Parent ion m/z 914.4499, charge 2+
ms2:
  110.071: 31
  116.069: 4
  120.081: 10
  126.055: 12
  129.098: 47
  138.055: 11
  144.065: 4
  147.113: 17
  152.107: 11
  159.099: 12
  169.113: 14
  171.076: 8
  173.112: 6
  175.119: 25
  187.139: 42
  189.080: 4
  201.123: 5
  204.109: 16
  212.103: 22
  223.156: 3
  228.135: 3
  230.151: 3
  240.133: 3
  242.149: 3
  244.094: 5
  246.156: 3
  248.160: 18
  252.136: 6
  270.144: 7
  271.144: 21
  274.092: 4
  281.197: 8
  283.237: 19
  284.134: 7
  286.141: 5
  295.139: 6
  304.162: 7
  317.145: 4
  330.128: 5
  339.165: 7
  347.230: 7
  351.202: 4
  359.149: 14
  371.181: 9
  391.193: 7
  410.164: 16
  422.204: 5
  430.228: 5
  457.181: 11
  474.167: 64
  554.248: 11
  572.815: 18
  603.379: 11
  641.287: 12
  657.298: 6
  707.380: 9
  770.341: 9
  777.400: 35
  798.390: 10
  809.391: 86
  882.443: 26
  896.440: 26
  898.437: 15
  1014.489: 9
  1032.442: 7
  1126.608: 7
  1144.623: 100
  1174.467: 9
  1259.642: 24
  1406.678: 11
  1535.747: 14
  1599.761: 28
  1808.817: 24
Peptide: [Gln->pyro-Glu]-QVPNM[Oxidation]DPSEVEKQVTK 0.90
PTMs: cyclisation to pyroglutamate on the N-terminus and oxidation on M5
Elemental formula: C77H126N20O29S
Monoisotopic mass: 1826.8720 Da
Error: +7.2 ppm
Explained intensity: 39%
Bonds covered: 8 of 15
Order not shown by the fragments: Q1-V2, P3-N4, P7-E11, K12-Q13
Assignments: 1144.623 = y_10, 809.391 = y_14^2, 474.167 = int. PNM[Oxidation]D, 1599.761 = y_14-H2O, 882.443 = precursor-CH4SO^2, 1259.642 = y_11, 248.160 = y_2, 572.815 = y_10^2, 147.113 = y_1, 603.379 = y_5, 1406.678 = y_12, 1126.608 = y_10-H2O, 347.230 = y_3, 422.204 = b_4, 230.151 = y_2-H2O

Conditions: This sample is of Acipenser baerii origin. Proteomic characterisation of seminal plasma from mature male Siberian sturgeon after hormone-induced spermiation, combining gel-free LC-MS/MS with 2DE and blue native/SDS-PAGE. There are no experimental groups; six males were sampled and each sample was acquired over several MS1 scan ranges. Proteins were digested with trypsin. Which instrument? Orbitrap Exploris 480.